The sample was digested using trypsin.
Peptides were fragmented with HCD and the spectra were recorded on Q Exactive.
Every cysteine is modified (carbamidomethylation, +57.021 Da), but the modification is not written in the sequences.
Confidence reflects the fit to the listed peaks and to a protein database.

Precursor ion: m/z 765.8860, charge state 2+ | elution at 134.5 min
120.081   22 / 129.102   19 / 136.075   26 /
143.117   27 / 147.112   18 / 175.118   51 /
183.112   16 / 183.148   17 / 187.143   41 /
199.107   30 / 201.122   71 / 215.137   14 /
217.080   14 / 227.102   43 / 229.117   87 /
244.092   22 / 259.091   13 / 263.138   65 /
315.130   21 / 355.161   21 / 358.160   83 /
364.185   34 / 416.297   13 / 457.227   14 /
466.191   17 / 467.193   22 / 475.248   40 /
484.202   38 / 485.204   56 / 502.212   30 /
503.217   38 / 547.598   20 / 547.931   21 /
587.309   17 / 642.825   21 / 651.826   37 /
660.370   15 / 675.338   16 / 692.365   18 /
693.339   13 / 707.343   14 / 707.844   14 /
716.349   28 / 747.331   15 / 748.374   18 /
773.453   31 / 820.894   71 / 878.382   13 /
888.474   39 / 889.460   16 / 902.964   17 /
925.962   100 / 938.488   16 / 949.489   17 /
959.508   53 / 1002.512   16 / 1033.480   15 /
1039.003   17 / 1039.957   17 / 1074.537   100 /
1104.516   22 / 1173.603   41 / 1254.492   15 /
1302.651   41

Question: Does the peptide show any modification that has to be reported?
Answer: No, there is none to report.

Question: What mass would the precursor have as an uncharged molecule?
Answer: That works out to 1529.757 Da: (m/z − 1.00728) × 2.

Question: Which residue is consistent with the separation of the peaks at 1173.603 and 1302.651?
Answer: That is a gap of 129.048, so it matches glutamate (E) (residue mass 129.043).

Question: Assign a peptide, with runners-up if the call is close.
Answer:
  VEEVDADLEDLKR (99%)

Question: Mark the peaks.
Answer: 175.118 -> y1, 201.122 -> a2, 229.117 -> b2, 358.160 -> b3, 416.297 -> y3, 457.227 -> b4, 587.309 -> y10++, 642.825 -> y11-H2O++, 651.826 -> y11++, 660.370 -> y5, 707.343 -> y12-H2O++, 707.844 -> y12-NH3++, 716.349 -> y12++, 773.453 -> y6, 888.474 -> y7, 959.508 -> y8, 1074.537 -> y9, 1173.603 -> y10, 1302.651 -> y11